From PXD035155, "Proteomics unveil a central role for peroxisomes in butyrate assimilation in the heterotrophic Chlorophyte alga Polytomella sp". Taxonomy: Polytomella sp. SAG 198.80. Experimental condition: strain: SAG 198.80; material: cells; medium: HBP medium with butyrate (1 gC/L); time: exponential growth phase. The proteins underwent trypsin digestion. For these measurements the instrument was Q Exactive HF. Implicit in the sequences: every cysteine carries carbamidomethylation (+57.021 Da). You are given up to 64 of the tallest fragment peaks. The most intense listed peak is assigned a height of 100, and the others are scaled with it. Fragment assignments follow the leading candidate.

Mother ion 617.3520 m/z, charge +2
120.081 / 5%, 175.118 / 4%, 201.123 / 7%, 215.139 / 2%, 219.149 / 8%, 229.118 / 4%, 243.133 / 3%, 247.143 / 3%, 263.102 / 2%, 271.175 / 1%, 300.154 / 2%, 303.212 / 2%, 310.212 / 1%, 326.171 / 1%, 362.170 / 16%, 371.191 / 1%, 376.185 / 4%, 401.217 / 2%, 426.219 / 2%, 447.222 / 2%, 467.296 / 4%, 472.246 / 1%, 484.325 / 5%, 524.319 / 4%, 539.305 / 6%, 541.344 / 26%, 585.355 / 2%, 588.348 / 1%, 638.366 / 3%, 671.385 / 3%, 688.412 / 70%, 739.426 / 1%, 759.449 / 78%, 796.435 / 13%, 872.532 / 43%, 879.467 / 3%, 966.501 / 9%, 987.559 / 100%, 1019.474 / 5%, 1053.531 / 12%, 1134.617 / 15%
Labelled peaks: [(175.118, "y1 +R"), (484.325, "y4 +PVI"), (541.344, "y5 +G"), (271.175, "y5^2+"), (688.412, "y6 +F"), (759.449, "y7 +A"), (872.532, "y8 +L"), (987.559, "y9 +D"), (1134.617, "y10 +F"), (247.143, "b2 +VF"), (362.170, "b3 +D"), (467.296, "y4-NH3"), (524.319, "y5-NH3"), (671.385, "y6-NH3"), (219.149, "a2"), (201.123, "DL-CO internal"), (229.118, "DL internal"), (263.102, "FD internal"), (300.154, "DLA internal"), (310.212, "PVI internal"), (376.185, "FDL internal"), (401.217, "FGPV internal"), (447.222, "FDLA internal"), (120.081, "immonium F")]
Top hit: VFDLAFGPVIR - very high
Mods: none
Monoisotopic mass: 1232.6917 Da
Precursor mass error: -1.9 ppm
Intensity explained: 86%
Backbone bonds with an ion: 8 of 10
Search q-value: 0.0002
Neutral mass: 1232.689 Da
Order not shown by the fragments: P8-I10